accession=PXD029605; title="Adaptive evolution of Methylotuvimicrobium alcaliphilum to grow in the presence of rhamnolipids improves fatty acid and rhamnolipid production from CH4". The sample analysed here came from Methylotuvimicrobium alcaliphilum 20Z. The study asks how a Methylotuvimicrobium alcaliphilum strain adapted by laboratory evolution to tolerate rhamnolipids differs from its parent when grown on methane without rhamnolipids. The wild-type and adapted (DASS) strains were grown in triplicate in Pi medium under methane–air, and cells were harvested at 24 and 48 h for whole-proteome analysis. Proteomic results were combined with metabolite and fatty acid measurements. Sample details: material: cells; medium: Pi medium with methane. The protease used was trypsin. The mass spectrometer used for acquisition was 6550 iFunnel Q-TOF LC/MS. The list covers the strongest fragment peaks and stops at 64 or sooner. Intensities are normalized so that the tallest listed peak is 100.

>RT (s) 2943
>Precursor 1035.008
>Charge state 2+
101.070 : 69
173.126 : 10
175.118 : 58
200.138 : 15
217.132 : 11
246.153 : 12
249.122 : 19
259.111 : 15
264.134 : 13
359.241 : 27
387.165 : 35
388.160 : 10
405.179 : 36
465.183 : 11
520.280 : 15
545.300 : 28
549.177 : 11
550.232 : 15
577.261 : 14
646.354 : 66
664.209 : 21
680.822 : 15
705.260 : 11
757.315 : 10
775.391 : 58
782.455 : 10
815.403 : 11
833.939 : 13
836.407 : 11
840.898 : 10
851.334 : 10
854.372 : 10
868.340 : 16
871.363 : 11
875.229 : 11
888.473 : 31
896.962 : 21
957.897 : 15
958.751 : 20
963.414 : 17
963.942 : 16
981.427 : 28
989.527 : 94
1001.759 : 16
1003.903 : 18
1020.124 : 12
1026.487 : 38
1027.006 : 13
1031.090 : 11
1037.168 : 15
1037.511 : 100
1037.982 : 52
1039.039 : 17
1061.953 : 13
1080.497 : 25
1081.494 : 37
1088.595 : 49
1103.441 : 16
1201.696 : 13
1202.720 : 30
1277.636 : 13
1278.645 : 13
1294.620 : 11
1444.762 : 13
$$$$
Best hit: EFQYGDQLVTLETGEIAR
Probability: 99%
Other contenders: none in contention
Modifications: none; Elemental formula: C91H141N23O32; Intensity explained: 54%; Cleavages seen: 13 of 17; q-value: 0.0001; Protein match: Polyribonucleotide nucleotidyltransferase (pnp, G4T3D9); Protein's organism: Methylotuvimicrobium alcaliphilum; Precursor neutral mass: 2068.001 Da; Order taken from the database: E1-F2, Y4-G5, D6-Q7, G14-E15
Marked peaks: imm(Q) at 101.07, y1 at 175.12, y2 at 246.15, a2 at 249.12, b2-18 at 259.11, y3 at 359.24, b3-18 at 387.17, b3 at 405.18, y5 at 545.30, b4-18 at 550.23, y6 at 646.35, y7 at 775.39, b7-17 at 851.33, b7 at 868.34, y8 at 888.47, y16^2+ at 896.96, b8-18 at 963.41, b8 at 981.43, y9 at 989.53, precursor-17^2+ at 1026.49, b9 at 1080.50, y10 at 1088.60, y11 at 1201.70, b11 at 1294.62, y13 at 1444.76